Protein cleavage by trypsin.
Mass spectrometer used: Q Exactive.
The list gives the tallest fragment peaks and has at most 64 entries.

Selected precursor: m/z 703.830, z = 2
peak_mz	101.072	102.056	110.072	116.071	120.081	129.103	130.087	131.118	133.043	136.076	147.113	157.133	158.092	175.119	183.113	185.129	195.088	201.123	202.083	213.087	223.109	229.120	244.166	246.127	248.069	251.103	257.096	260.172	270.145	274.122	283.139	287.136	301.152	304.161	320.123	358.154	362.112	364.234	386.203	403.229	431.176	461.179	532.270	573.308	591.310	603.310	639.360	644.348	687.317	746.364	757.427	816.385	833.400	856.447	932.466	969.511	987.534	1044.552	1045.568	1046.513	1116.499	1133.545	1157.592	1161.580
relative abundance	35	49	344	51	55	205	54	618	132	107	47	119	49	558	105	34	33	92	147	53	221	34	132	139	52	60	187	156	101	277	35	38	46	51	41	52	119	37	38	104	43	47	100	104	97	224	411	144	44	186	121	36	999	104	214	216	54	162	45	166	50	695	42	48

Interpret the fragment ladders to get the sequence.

The precursor appears at m/z 703.830 with charge 2+; its neutral mass is 1405.645 Da.

y series read C-terminus first; origin at water plus a proton (19.018):
y1 175.119: +156.101 = R
y2 304.161: +129.042 = E
y3 403.229: +99.068 = V
y4 532.270: +129.041 = E
y5 603.310: +71.040 = A
y6 746.364: +143.054 = E(+14.02)
y7 833.400: +87.036 = S
y8 932.466: +99.066 = V
y9 1046.513: +114.047 = N
y10 1133.545: +87.032 = S
MH+ exceeds the last y ion by 273.11, corresponding to tentatively C(+57.02) + L/I, or S + W, order unknown

These singly charged ions give only part of the sequence: <gap 273.11>SNVSE(+14.02)AEVER.

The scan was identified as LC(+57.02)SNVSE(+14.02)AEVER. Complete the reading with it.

LC(+57.02) accounts for the 273.11 gap (calc. 273.115).
The peptide's calculated mass is 1405.651 Da.

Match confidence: highly likely
Annotation:
- 175.119: y(1)
- 304.161: y(2)
- 403.229: y(3)
- 532.270: y(4)
- 603.310: y(5)
- 746.364: y(6)
- 833.400: y(7)
- 932.466: y(8)
- 1046.513: y(9)
- 1133.545: y(10)
- 274.122: b(2)
- 158.092: y(1)-NH3
- 287.136: y(2)-NH3
- 386.203: y(3)-NH3
- 246.127: a(2)
- 201.123: internal EV-CO
- 202.083: internal SN
- 229.120: internal EV
- 248.069: internal C(+57.02)S
- 283.139: internal SNV-H2O
- 301.152: internal SNV
- 362.112: internal C(+57.02)SN
- 431.176: internal SE(+14.02)AE
- 461.179: internal C(+57.02)SNV
- 102.056: Imm-E
- 133.043: Imm-C(cam)